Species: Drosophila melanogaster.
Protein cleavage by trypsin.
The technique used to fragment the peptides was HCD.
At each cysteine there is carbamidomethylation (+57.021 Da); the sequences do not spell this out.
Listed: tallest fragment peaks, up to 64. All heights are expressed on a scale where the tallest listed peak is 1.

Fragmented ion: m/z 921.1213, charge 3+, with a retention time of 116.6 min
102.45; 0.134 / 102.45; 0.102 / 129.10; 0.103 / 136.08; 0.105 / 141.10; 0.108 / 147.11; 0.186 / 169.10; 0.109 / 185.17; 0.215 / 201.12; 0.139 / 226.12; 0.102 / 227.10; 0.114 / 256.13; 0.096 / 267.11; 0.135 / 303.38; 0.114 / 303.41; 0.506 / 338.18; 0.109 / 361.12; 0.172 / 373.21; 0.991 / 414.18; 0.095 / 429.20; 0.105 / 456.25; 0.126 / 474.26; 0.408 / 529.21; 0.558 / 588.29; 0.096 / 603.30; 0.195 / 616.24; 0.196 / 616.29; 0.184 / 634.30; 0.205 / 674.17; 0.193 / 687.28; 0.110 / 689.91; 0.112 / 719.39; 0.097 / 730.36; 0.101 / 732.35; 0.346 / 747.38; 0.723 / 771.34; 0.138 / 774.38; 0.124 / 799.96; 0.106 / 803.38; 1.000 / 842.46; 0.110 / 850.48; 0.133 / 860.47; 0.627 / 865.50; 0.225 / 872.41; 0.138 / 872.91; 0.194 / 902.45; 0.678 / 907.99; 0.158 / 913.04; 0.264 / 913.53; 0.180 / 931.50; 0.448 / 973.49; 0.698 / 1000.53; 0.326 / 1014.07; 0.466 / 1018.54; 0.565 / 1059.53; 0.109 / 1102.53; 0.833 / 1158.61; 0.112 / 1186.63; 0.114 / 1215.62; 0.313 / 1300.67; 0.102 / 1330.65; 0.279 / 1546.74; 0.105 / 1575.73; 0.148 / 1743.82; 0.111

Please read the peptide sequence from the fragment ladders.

In neutral form, the 3+ precursor at m/z 921.1213 has a mass of 2760.342 Da.

y ions in order from the C-terminus, measured from water plus a proton (19.018):
y1 147.11: +128.09 = K
y3 373.21: +226.10 = a gap that could be E + P
y4 474.26: +101.05 = T
y5 603.30: +129.04 = E
y6 732.35: +129.05 = E
y7 803.38: +71.03 = A
y8 902.45: +99.07 = V
y9 973.49: +71.04 = A
y10 1102.53: +129.04 = E
y11 1215.62: +113.09 = L/I
y12 1330.65: +115.03 = D
y 1575.73: +245.08 = a gap that could be M + N
y 1743.82: +168.09 = a gap that could be A + P
Interval from the last y ion to the full peptide (MH+): 1017.53 = an unread stretch

The b ions, taken from the N-terminus, build up from a proton (1.007):
b2 267.11: +266.10 = a gap that could be E + H
b 634.30: +367.19 = an unread stretch
b 747.38: +113.08 = L/I
b 860.47: +113.09 = L/I
b 931.50: +71.03 = A
b 1018.54: +87.04 = S
b 1186.63: +168.09 = a gap that could be A + P
b 1300.67: +114.04 = perhaps N, or G + G
b 1546.74: +246.07 = a gap that could be D + M

Joining the ladders at b 1300.67 and y 1330.65: 131.04 = M

Result: [266.10][367.19]LLAS[168.09][114.04]MDLEAVAEET[226.10]K, incomplete where a mass is shown. Read L as L or I.

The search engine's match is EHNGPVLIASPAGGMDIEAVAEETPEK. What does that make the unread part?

The gap of 266.10 is EH, calculated 266.102.
The gap of 367.19 is NGPV, calculated 367.186.
The gap of 168.09 is PA, calculated 168.090.
The gap of 114.04 is GG, calculated 114.043.
The gap of 226.10 is PE, calculated 226.095.
Whole peptide: calculated 2760.328 Da, measured 2760.342.

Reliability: 0.99
What each peak is:
129.10 → y1-H2O
141.10 → int PA-CO
147.11 → y1
169.10 → int PA
226.12 → int PAG
227.10 → int PE
256.13 → int ASP
267.11 → b2
361.12 → int GGMD
373.21 → y3
414.18 → int PAGGM
429.20 → int DIEA
456.25 → y4-H2O
474.26 → y4
529.21 → int PAGGMD
603.30 → y5
616.29 → b6-H2O
634.30 → b6
719.39 → a7
730.36 → b7-NH3
732.35 → y6
747.38 → b7
803.38 → y7
842.46 → b8-H2O
860.47 → b8
872.41 → y17++
872.91 → y17++ iso1
902.45 → y8
931.50 → b9
973.49 → y9
1000.53 → b10-H2O
1018.54 → b10
1102.53 → y10
1186.63 → b12
1215.62 → y11
1300.67 → b14
1330.65 → y12
1546.74 → b16
1575.73 → y15
1743.82 → y17